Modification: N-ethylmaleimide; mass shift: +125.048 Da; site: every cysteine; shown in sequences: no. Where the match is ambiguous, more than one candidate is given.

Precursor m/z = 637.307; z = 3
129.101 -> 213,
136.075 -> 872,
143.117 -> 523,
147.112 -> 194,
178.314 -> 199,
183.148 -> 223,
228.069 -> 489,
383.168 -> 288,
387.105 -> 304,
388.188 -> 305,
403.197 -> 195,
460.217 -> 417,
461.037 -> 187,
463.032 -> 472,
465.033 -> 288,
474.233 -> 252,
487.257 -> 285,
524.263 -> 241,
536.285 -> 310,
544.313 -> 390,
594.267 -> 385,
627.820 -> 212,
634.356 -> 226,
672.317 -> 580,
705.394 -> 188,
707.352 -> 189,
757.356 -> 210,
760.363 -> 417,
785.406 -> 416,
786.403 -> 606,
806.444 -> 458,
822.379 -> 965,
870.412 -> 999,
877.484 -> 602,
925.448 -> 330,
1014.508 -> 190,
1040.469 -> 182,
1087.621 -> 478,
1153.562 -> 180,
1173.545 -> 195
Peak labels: 129.101 (y1-H2O+), 136.075 (imm Y), 143.117 (a2+), 147.112 (y1+), 403.197 (PAFS internal), 757.356 (b8+), 760.363 (y15++), 870.412 (y17++), 925.448 (y9+), 1040.469 (y10+), 1153.562 (b12+)
Call: GLGYAASHIDPAFSFDGGK
Conf.: 0.90
Formula: C87H124N22O27 | Calculated mass: 1908.9006 Da | Bonds covered: 7 of 18

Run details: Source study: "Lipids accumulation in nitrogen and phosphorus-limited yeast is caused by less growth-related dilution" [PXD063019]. The study's record names Yarrowia lipolytica and Rhodotorula toruloides. Proteins were proteolysed with trypsin. These are HCD spectra.